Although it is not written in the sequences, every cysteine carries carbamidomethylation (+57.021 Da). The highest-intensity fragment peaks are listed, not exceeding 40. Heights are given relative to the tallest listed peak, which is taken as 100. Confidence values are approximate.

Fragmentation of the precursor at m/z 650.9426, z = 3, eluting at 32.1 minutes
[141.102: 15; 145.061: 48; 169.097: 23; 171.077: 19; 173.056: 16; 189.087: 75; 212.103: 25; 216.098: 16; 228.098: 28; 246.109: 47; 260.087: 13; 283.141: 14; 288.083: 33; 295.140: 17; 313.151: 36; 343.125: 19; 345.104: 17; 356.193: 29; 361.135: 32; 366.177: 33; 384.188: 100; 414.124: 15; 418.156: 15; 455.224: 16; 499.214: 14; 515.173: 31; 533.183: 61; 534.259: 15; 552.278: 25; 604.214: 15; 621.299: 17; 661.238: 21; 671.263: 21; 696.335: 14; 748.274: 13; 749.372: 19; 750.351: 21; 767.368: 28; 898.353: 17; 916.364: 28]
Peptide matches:
#1 APNTPASGANGDGSM[Oxidation]SQTQSG, 90%
PTMs: oxidation on M15 | Chemical formula: C74H119N25O35S | Theoretical neutral mass: 1949.8021 Da | Error: +2.0 ppm | Protein's organism: Achromobacter lyticus | Cleavage: one end was not made by the enzyme | Residues the ladder does not order: A1-P2, P5-A6, S7-G8, N10-D12, G13-G21
Peak annotations:
[141.102: 15 <a2>; 145.061: 48 <y2-H2O>; 169.097: 23 <b2>; 171.077: 19 <unknown>; 173.056: 16 <unknown>; 189.087: 75 <unknown>; 212.103: 25 <unknown>; 216.098: 16 <internal-ASG>; 228.098: 28 <unknown>; 246.109: 47 <unknown>; 260.087: 13 <internal-DGS>; 283.141: 14 <b3>; 288.083: 33 <unknown>; 295.140: 17 <internal-PNT-H2O>; 313.151: 36 <internal-PNT>; 343.125: 19 <unknown>; 345.104: 17 <unknown>; 356.193: 29 <a4>; 361.135: 32 <unknown>; 366.177: 33 <b4-H2O>; 384.188: 100 <b4>; 414.124: 15 <unknown>; 418.156: 15 <unknown>; 455.224: 16 <unknown>; 499.214: 14 <unknown>; 515.173: 31 <unknown>; 533.183: 61 <unknown>; 534.259: 15 <unknown>; 552.278: 25 <b6>; 604.214: 15 <unknown>; 621.299: 17 <b7-H2O>; 661.238: 21 <unknown>; 671.263: 21 <unknown>; 696.335: 14 <b8>; 748.274: 13 <unknown>; 749.372: 19 <unknown>; 750.351: 21 <unknown>; 767.368: 28 <b9>; 898.353: 17 <y9>; 916.364: 28 <unknown>]

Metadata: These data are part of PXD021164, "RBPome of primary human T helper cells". The sample originates from Homo sapiens. Recorded for this sample: material: CD4+ T helper cells (TH0 culture); treatment: no UV crosslinking; extract: oligo-dT RNA interactome capture eluate, RNase treated. Enzyme: trypsin. For these measurements the instrument was Q Exactive HF and fragmentation was done by HCD.